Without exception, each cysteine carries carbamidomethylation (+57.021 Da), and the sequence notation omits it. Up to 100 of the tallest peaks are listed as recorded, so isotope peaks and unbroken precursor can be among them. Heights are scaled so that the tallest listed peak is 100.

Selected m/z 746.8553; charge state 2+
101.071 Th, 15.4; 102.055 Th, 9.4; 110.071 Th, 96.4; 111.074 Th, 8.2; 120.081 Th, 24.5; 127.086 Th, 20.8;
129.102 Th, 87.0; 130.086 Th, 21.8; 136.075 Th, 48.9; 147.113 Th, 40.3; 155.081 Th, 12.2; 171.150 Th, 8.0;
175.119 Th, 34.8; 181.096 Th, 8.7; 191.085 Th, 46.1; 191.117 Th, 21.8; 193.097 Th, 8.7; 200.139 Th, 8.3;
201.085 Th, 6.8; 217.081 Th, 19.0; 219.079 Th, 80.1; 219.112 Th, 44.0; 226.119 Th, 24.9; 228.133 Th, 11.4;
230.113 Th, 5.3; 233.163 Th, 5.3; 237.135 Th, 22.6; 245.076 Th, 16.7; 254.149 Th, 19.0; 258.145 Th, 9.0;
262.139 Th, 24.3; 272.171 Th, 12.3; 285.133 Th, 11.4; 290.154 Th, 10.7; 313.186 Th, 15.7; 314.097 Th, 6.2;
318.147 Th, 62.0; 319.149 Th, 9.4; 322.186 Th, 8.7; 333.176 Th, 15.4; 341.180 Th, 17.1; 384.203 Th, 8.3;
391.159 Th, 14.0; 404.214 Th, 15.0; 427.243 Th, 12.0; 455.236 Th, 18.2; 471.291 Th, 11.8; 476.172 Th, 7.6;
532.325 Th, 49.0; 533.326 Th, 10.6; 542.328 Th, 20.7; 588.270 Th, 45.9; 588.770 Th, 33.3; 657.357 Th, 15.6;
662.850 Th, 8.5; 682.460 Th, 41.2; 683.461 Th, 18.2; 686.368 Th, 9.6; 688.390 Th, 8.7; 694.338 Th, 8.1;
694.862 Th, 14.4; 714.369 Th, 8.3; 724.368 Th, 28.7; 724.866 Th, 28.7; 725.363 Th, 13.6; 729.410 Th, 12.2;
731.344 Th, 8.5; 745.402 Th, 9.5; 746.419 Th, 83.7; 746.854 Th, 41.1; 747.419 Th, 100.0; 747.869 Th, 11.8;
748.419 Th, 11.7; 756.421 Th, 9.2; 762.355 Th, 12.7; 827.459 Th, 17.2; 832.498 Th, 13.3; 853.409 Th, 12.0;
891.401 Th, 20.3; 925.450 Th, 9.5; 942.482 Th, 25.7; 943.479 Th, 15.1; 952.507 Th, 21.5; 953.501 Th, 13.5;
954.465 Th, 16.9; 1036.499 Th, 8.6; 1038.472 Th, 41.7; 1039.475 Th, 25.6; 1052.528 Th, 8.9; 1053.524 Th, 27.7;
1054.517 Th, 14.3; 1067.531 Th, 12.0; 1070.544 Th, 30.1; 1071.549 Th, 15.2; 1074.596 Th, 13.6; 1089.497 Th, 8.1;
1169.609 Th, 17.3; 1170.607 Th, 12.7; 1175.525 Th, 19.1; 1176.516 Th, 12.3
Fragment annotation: Imm-Q 101.07; Imm-E 102.06; Imm-H 110.07; Imm-H 13C 111.07; Imm-F 120.08; y1-H2O+ 129.10; y1-NH3+ 130.09; y1+ 147.11; a2+ 191.12; b2+ 219.11; y2+ 262.14; y3+ 333.18; internal FVH 384.20; y4+ 404.21; a4+ 427.24; b4+ 455.24; y10++ 588.27; y10++ 13C 588.77; b6+ 731.34; precursor++ 746.85; y7+ 762.36; y8+ 891.40; y9+ 1038.47; y9+ 13C 1039.48; b9+ 1089.50; y10+ 1175.53
Leading candidate: AFVHFETQEAADK
Estimated confidence: very strong
Monoisotopic mass: 1491.6994 Da
Error: -2.2 ppm
Intensity explained: 33%
From protein: Polyadenylate-binding protein 4 (PABPC4, Q13310)
Measured neutral mass: 1491.696 Da
Order not shown by the fragments: A1-F2, T7-E9

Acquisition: The origin of the sample is Homo sapiens. Experimental condition: run type: fraction series; strain: HCCLM3; material: cells; health: hepatocellular carcinoma; method: Q Exactive, data-dependent LC-MS/MS. Ions fragmented via HCD.